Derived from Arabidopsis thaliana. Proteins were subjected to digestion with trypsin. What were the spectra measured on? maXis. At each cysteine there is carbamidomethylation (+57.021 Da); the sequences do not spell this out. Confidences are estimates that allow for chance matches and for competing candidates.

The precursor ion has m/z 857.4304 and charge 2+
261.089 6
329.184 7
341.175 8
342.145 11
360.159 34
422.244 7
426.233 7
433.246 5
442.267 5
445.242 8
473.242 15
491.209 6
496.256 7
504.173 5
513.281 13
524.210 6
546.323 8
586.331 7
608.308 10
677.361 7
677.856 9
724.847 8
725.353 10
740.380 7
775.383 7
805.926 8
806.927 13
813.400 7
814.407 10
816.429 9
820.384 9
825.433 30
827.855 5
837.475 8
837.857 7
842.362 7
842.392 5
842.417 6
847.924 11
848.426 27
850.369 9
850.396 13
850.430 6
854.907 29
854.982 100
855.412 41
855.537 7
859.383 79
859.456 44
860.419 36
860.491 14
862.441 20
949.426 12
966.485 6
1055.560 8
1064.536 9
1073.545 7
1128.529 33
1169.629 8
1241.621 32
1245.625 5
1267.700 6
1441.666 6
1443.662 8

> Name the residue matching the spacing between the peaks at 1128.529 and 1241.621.
The residue mass of leucine or isoleucine (L/I) is 113.084, which matches the gap of 113.092.

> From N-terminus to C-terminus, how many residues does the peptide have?
Residues: 15.

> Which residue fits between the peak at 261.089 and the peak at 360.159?
The spacing of 99.070 matches valine (V), whose residue mass is 99.068.

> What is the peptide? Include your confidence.
EMVILGTQYAGEM(ox)KK
Match probability: 99%
Runners-up: n/a

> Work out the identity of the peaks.
422.244 (y3), 608.308 (y5), 842.417 (y7), 1128.529 (y10), 1241.621 (y11), 677.856 (y12++), 261.089 (b2), 360.159 (b3), 473.242 (b4), 586.331 (b5), 1064.536 (y10-CH4SO), 342.145 (b3-H2O), 775.383 (b14-H2O++), 825.433 (parent-CH4SO++), 848.426 (parent-H2O++)

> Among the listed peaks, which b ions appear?
b2, b3, b4 and b5.

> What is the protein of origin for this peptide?
Phosphoenolpyruvate carboxykinase (ATP) 1 (PCK1, Q9T074), residues 320 to 334; it is shared, with other genes numbering 8.